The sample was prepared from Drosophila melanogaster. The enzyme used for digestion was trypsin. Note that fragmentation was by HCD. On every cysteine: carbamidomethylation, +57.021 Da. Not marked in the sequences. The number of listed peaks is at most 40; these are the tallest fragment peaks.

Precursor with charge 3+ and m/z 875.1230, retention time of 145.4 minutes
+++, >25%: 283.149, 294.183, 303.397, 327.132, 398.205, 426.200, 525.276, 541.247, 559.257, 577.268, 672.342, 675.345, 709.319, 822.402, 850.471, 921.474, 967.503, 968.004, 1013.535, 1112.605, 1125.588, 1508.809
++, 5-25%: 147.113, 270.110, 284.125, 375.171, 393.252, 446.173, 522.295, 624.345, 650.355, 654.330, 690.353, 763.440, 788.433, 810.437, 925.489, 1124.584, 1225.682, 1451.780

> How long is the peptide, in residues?
It has 24 residues.

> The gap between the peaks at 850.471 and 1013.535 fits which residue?
Gap of 163.064 observed, consistent with residue mass 163.063 for tyrosine (Y).

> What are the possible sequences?
TTCTLIPGDGVGPELVYSLQEVFK (99%)

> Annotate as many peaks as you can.
- 1013.535: y8
- 850.471: y7
- 559.257: b5-H2O
- 1112.605: y9
- 968.004: y18++ 13C
- 577.268: b5
- 294.183: y2
- 672.342: b6-H2O
- 327.132: internal PGDG
- 967.503: y18++
- 426.200: internal PGDGV
- 1508.809: y13
- 690.353: b6
- 1225.682: y10
- 270.110: internal PGD
- 650.355: y5
- 147.113: y1
- 393.252: y3
- 375.171: internal CTL
- 522.295: y4
- 1451.780: y12
- 284.125: internal GPE
- 446.173: b4-H2O
- 763.440: y6

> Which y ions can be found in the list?
y1, y2, y3, y4, y5, y6, y7, y8, y9, y10, y12, y13 and y18.

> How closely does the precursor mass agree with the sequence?
Using the theoretical m/z of 875.1156, one obtains an error of +8.4 ppm.

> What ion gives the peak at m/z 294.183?
Peak m/z 294.183 -> y2: the last 2 residues (FK), charge 1+.